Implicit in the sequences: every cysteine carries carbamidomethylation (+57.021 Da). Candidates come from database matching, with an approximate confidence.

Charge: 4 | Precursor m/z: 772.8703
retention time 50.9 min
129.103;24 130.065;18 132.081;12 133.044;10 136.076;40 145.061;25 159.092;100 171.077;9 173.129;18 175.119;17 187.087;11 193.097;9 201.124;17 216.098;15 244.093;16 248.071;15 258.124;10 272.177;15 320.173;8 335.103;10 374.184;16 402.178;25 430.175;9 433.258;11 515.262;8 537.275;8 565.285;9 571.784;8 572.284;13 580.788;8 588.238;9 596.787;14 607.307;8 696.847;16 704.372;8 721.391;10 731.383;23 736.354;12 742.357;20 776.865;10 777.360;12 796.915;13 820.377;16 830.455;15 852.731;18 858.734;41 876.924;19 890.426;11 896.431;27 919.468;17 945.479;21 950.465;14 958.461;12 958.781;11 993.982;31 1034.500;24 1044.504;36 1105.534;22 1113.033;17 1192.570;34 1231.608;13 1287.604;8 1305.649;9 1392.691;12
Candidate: SGAWIGYEHTSFCGQQFILERGEYPR
Assignment confidence: 99%
Calculated mass: 3087.4297 Da | Error: +7.2 ppm | Share of listed intensity explained: 49% | Cleavages seen: 13 of 25 | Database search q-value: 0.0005 | Source protein: Beta-crystallin A3 (CRYBA1, P05813) | Location: 70-95 | Neutral mass: 3087.452 Da | Cleavage: one end was not made by the enzyme | Order not fixed by the main ion series: S1-G2, Y7-E8, G14-Q15, Q16-P25
Labelled peaks: 175.119: y1 | 704.372: y11++ | 796.915: y13++ | 876.924: y14++ | 950.465: y15++ | 993.982: y16++ | 1044.504: y17++ | 1113.033: y18++ | 742.357: y18+++ | 1287.604: y21++ | 858.734: y21+++ | 896.431: y22+++ | 958.461: y23+++ | 145.061: b2 | 216.098: b3 | 402.178: b4 | 515.262: b5 | 572.284: b6 | 374.184: a4 | 258.124: int(AW) | 430.175: int(YEH) | 133.044: imm C(cam) | 136.076: imm Y | 159.092: imm W

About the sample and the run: Sampled organism(s): Homo sapiens. The sample: material: lens fiber cells; extract: urea-insoluble fraction; lens region: outer nucleus. The peptides come from proteins digested with trypsin. Instrument and fragmentation method: Q Exactive, HCD.